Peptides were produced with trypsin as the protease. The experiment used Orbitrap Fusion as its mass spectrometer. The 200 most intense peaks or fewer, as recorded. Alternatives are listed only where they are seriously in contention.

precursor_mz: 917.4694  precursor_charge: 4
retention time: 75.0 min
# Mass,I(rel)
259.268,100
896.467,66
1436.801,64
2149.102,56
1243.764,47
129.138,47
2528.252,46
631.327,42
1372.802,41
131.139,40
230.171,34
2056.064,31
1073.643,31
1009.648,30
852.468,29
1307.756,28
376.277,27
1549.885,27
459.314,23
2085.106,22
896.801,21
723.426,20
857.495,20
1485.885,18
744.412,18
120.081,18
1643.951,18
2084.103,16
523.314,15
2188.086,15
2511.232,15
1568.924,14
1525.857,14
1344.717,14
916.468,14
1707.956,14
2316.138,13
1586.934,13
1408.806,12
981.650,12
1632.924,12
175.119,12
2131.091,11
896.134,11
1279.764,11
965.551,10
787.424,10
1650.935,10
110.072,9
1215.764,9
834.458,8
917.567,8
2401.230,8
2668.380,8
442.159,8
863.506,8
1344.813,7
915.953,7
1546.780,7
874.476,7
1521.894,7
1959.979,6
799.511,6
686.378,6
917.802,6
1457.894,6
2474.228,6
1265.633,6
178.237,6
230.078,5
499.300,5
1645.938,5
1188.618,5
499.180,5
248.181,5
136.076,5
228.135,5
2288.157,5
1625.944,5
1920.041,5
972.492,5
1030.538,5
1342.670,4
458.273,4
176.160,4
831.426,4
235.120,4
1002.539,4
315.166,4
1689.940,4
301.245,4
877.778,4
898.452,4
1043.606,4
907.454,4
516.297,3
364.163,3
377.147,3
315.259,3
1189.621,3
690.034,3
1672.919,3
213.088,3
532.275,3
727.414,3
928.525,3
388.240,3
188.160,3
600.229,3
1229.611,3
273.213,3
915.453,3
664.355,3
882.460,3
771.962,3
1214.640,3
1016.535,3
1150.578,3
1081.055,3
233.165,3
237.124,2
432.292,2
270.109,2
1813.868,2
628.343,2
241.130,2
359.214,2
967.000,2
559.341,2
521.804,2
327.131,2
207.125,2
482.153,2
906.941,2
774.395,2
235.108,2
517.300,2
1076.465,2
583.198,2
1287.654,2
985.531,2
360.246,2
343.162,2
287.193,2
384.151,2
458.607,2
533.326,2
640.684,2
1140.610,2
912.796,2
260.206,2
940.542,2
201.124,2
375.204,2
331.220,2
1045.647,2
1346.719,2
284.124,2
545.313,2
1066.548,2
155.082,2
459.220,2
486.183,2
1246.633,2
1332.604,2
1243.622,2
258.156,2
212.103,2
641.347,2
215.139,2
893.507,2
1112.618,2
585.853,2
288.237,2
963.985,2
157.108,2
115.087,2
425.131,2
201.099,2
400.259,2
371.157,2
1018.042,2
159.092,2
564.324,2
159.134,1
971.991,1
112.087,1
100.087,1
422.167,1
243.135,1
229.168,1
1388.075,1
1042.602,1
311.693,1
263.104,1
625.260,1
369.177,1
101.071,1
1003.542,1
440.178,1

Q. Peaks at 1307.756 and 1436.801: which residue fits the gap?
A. For a gap of 129.045, the match is glutamate (E), with residue mass 129.043.

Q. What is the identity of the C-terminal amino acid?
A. Lysine, i.e. K.

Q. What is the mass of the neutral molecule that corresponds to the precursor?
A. 3665.848 Da, from (m/z − 1.00728) × 4.

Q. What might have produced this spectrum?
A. (tmt)-EM(ox)K(tmt)PLPHEITGPDNDLNDFIETYM(ox)K(tmt)
ID confidence: very high, 99%
Lower-ranked matches: n/a

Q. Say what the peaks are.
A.
y1	376.277
y2	523.314
y3	686.378
y4	787.424
b1	359.214
b3	863.506
b5	1073.643
b6^2	585.853
b7	1307.756
b8	1436.801
b9	1549.885
b10	1650.935
b11	1707.956
b13	1920.041
b13^3	640.684
b15	2149.102
b17^2	1188.618
y2-CH4SO	459.314
y4-CH4SO	723.426
y5-CH4SO	852.468
y5-H2O	898.452
y6-CH4SO	965.551
y7-CH4SO	1112.618
b3-CH4SO	799.511
b5-CH4SO	1009.648
b7-CH4SO	1243.764
b8-CH4SO	1372.802
b9-CH4SO	1485.885
b10-CH4SO	1586.934
b10-H2O	1632.924
b11-CH4SO	1643.951
b11-H2O	1689.940
b15-CH4SO	2085.106
b15-H2O	2131.091
b15-NH3^2	1066.548
b18-NH3	2474.228
a1	331.220
a5	1045.647
a7	1279.764
a8	1408.806
a9	1521.894
int. GPD	270.109
int. PDN	327.131
int. NDL	343.162
int. PHE	364.163
int. TGPD	371.157
int. NDF	377.147
int. GPDN	384.151
int. PDND	442.159
Imm-H	110.072
Imm-F	120.081
Imm-Y	136.076
cleaved tag	230.171
reporter	129.138
reporter	131.139

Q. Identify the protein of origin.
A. Uncharacterized protein YukJ (yukJ, C0SPB1), residues 101 to 125.

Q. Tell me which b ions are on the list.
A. b1, b3, b5, b6, b7, b8, b9, b10, b11, b13, b15 and b17.

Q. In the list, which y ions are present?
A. y1, y2, y3 and y4.